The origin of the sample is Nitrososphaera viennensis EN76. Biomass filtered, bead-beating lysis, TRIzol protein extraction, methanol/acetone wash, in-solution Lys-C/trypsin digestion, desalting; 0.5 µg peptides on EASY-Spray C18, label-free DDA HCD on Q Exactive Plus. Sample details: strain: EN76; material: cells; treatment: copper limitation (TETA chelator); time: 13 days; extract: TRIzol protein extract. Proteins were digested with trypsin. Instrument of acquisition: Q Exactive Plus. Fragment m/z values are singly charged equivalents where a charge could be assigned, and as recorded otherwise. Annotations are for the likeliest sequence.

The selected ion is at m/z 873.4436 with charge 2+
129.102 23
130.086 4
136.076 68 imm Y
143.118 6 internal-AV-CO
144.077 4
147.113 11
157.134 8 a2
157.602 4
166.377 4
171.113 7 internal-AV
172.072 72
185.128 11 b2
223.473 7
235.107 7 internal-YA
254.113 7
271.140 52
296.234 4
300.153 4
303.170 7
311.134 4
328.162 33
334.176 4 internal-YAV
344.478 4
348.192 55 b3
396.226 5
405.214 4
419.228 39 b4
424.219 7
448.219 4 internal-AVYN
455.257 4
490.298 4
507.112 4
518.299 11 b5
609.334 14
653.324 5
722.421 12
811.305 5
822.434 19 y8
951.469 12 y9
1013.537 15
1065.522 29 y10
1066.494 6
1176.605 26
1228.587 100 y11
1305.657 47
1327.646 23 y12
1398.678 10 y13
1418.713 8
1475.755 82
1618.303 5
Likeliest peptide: ALYAVYNETSTGTTVR (prob. 90%)
PTMs: none; Molecular formula: C76H120N20O27; Calculated mass: 1744.8632 Da; Explained intensity: 45%; Bond coverage: 7 of 15; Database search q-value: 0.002; Source protein: Uncharacterized aminotransferase OR putativesoluble hydrogenase, small subunit (NVIE_011960, A0A060HFQ8); Taxon: Nitrososphaera viennensis; Measured neutral mass: 1744.873 Da